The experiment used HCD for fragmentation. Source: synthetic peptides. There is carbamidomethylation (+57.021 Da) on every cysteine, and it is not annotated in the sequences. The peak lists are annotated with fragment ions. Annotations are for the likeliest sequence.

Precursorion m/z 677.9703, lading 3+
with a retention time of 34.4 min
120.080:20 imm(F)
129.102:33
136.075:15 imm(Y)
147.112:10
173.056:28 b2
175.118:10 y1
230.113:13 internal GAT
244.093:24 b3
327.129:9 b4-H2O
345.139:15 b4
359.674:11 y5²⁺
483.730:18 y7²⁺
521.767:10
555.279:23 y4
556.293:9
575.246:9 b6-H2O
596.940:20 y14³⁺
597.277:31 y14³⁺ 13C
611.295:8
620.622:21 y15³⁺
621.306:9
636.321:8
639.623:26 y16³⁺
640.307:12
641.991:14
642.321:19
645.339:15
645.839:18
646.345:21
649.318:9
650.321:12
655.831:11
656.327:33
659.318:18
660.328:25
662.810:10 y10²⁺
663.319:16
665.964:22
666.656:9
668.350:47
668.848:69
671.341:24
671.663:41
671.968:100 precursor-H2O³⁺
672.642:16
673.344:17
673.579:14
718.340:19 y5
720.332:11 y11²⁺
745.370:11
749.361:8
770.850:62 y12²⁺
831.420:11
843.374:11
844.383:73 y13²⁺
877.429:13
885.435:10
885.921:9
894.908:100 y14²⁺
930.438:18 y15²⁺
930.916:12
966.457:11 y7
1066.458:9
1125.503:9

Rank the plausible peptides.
{"DGATFTDRSDTFYGHWR": "99%"}